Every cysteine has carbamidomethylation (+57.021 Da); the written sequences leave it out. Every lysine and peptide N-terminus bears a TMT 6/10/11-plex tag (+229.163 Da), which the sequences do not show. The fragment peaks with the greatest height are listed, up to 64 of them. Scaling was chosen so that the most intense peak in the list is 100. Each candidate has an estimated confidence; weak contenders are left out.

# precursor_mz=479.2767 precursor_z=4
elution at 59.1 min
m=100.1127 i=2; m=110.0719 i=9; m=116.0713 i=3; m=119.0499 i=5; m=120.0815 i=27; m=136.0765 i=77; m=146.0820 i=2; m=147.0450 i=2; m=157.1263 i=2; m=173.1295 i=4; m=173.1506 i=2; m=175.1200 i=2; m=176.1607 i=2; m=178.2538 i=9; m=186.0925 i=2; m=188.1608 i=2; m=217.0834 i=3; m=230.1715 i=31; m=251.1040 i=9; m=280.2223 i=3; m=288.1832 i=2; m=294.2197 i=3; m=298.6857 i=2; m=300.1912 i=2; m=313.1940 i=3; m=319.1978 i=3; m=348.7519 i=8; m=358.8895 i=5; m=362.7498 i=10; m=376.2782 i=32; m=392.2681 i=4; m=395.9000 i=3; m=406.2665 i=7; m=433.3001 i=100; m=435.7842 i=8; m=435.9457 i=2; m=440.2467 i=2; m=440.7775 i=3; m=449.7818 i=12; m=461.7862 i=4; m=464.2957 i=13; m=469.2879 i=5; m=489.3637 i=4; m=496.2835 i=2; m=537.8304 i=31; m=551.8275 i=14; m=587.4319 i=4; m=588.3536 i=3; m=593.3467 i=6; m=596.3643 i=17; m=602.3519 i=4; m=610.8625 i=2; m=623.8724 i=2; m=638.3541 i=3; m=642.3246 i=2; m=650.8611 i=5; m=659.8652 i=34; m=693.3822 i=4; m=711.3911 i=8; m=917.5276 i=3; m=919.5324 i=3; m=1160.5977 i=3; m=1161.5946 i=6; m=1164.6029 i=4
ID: KHSSGFTDYGK 99%
Elemental formula: C78[13C]12H139N18[15N]3O24
Monoisotopic mass: 1913.0615 Da
Intensity explained: 71%
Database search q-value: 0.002
Protein's organism: Desulfitobacterium hafniense
Neutral mass: 1913.078 Da
Order not fixed by the main ion series: none
Peaks accounted for:
110.0719: immonium H
120.0815: immonium F
136.0765: immonium Y
217.0834: internal TD
230.1715: cleaved tag
294.2197: b1^2
298.6857: y3^2
300.1912: b4^3
319.1978: b5^3
362.7498: b2^2
376.2782: y1
406.2665: b3^2
433.3001: y2
440.2467: b8^3
440.7775: b4-H2O^2
449.7818: b4^2
469.2879: b5-H2O^2
551.8275: b6^2
587.4319: b1
593.3467: b7-H2O^2
596.3643: y3
602.3519: b7^2
650.8611: b8-H2O^2
659.8652: b8^2
693.3822: y4-H2O
711.3911: y4

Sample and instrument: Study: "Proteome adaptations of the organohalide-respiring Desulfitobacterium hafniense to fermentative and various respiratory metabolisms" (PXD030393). Sample origin: Desulfitobacterium hafniense DCB-2. Desulfitobacterium hafniense strain DCB-2 was grown in six conditions (pyruvate fermentation and five respiratory combinations of electron donors: pyruvate, lactate, H2; and acceptors: fumarate, the organohalide 3-chloro-4-hydroxyphenylacetate) to identify proteins linked to each energy metabolism. Triplicate cultures (18 samples) were split over two TMT10plex sets with a pooled bridge channel, each set fractionated into 12 OFF-Gel fractions. The sample: strain: DCB-2; material: cells; extract: OFF-Gel peptide fraction; fraction: 11. Digested with trypsin. Setup: Orbitrap Fusion Lumos, HCD.